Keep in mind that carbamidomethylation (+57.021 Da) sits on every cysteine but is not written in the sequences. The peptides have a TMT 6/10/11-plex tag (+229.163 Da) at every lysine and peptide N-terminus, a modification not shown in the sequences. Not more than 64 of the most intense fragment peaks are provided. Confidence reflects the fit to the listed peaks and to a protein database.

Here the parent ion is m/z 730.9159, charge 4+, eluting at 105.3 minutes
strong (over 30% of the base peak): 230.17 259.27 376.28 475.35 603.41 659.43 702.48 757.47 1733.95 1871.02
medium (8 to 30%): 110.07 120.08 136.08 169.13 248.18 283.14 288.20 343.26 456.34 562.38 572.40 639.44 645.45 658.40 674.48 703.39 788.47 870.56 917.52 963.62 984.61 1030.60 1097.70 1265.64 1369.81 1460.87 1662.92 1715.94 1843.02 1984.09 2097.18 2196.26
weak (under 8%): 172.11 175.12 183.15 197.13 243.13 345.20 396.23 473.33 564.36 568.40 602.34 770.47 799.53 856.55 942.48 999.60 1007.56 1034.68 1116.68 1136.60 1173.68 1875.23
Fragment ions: 376.28 y1 +K, 475.35 y2 +V, 562.38 y3 +S, 659.43 y4 +P, 788.47 y5 +E, 917.52 y6 +E, 1030.60 y7 +I, 343.26 b1 +L, 456.34 b2 +L, 603.41 b3 +F, 702.48 b4 +V, 799.53 b5 +P, 856.55 b6 +G, 984.61 b7 +Q, 1097.70 b8 +L, 1369.81 b11 +SQG, 770.47 y5-H2O, 674.48 a4, 169.13 internal VP-CO, 197.13 internal VP, 243.13 internal IE, 283.14 internal PGQ, 396.23 internal PGQL, 120.08 Imm-F, 136.08 Imm-Y, 230.17 tag ion
Top hit: LLFVPGQLSQGAYSSIIEEPSVK, firm, 99%
PTMs: only the fixed ones
Molecular formula: C129[13C]8H220N28[15N]2O39
Precursor mass error: -0.6 ppm
Matched intensity: 52%
Source protein: Central glycolytic genes regulator (cggR, O32253)
Residues: 203-225
Protein's organism: Bacillus subtilis

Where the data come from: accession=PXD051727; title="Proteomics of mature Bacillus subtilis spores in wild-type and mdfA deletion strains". The biological material was derived from Bacillus subtilis PY79. Experimental condition: strain: PY79; material: mature spores; extract: high pH reversed-phase peptide fraction; fraction: 6. Digestion: trypsin. Mass spectrometer: Orbitrap Fusion.